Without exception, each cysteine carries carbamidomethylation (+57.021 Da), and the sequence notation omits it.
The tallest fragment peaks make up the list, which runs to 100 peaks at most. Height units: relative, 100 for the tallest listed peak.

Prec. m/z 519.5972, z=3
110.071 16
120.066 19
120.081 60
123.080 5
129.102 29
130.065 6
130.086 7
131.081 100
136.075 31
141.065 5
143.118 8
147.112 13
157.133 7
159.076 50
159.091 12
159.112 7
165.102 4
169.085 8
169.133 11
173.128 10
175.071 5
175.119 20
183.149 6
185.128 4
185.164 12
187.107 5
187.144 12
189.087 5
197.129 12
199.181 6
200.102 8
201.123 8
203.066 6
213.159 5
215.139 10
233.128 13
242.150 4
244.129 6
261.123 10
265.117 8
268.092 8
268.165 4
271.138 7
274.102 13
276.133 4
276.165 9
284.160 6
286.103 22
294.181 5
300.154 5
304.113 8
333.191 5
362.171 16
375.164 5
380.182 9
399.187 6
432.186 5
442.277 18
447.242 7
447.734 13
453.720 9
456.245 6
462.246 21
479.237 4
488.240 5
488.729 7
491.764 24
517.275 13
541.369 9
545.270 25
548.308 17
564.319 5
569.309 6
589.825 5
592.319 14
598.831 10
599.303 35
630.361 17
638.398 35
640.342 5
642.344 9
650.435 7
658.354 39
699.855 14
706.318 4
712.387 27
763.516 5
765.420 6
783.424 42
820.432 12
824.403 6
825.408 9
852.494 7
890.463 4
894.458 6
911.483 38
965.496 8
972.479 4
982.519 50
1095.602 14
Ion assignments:
m/z 175.119: y1
m/z 276.165: y2
m/z 462.246: y3
m/z 599.303: y4
m/z 300.154: y4 2+
m/z 712.387: y5
m/z 783.424: y6
m/z 911.483: y7
m/z 456.245: y7 2+
m/z 982.519: y8
m/z 491.764: y8 2+
m/z 1095.602: y9
m/z 548.308: y9 2+
m/z 598.831: y10 2+
m/z 642.344: y11 2+
m/z 699.855: y12 2+
m/z 159.076: b2
m/z 274.102: b3
m/z 765.420: y6-H2O
m/z 894.458: y7-NH3
m/z 447.242: y7-H2O 2+
m/z 447.734: y7-NH3 2+
m/z 965.496: y8-NH3
m/z 589.825: y10-H2O 2+
m/z 141.065: b2-H2O
m/z 131.081: a2
m/z 157.133: internal LA-CO
m/z 175.071: internal N[Deamidated]S-CO
m/z 185.128: internal LA
m/z 187.144: internal TL-CO
m/z 189.087: internal ST
m/z 197.129: internal TL-H2O
m/z 200.102: internal AQ
m/z 203.066: internal N[Deamidated]S
m/z 215.139: internal TL
m/z 271.138: internal AQA
m/z 286.103: internal N[Deamidated]ST-H2O
m/z 304.113: internal N[Deamidated]ST
m/z 110.071: imm(H)
m/z 159.091: imm(W)
Best hit: SAN[Deamidated]STLAQALHWTR
Estimated confidence: confident
Molecular formula: C67H105N21O22
Calculated monoisotopic mass: 1555.7743 Da
Matched intensity: 52%
Cleavages seen: 12 of 13

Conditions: Species: Homo sapiens. Sample conditions: material: lung tissue; clinical group: lung adenocarcinoma tumor; method: nanoLC-MS/MS, Q Exactive Plus, data-dependent, label-free. The peptides result from digestion with trypsin. Which fragmentation method? HCD.